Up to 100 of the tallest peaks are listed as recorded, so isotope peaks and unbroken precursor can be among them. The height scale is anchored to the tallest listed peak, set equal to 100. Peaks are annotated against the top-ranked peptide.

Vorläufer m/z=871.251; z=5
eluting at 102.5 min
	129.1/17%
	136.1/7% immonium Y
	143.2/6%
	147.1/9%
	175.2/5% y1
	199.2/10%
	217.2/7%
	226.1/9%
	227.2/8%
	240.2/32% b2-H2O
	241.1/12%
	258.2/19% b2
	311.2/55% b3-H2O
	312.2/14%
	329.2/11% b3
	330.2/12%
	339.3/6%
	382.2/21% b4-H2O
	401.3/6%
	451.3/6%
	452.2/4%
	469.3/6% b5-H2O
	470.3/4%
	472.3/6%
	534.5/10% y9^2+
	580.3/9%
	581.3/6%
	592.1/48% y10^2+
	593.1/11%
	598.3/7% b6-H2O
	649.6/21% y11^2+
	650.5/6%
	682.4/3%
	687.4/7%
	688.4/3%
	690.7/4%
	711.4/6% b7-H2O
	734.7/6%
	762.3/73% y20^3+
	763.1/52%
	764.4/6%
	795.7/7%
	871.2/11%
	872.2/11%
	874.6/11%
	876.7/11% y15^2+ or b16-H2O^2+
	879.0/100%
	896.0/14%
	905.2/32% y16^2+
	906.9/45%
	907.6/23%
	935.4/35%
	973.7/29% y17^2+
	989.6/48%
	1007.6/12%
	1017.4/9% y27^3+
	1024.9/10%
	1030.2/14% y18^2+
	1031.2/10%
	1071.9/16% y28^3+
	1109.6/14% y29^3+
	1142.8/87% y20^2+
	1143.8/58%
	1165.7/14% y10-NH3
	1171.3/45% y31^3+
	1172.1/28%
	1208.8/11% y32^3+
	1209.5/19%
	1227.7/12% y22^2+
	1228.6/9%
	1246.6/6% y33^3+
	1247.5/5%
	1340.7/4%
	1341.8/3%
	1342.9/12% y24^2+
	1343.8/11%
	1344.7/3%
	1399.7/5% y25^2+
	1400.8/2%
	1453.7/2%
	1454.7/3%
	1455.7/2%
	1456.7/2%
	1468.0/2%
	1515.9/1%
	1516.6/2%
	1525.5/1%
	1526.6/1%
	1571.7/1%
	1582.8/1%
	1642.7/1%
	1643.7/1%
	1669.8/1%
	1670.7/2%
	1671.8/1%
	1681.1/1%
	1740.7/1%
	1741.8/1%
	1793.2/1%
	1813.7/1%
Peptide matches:
- EQAASELIGQLYDHITEAVPQLHGEVLLDDRTHLTIGNR	99%
Chemical formula: C189H303N55O63
Bond coverage: 19 of 38
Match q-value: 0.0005
Protein match: Probable proline--tRNA ligase, mitochondrial (PARS2, Q7L3T8)
Residues: 383-421
Organism: Homo sapiens
Measured neutral mass: 4351.219 Da
Order not shown by the fragments: E1-Q2, A4-E6, G9-Q10, D13-H14, T16-E17, A18-V19, P20-Q21, G24-L28, R31-N38

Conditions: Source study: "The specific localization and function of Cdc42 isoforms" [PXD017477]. The sample originates from Homo sapiens. Sample conditions: strain: HEK; material: cell lysate; extract: GFP-Trap immunoprecipitation, on-bead trypsin/LysC digest; time: 2 days after transfection. Proteolysis was carried out with trypsin. Mass spectrometer: Orbitrap Fusion. Fragmentation method: HCD. Low-resolution MS/MS; allow 0.5 m/z on fragment masses.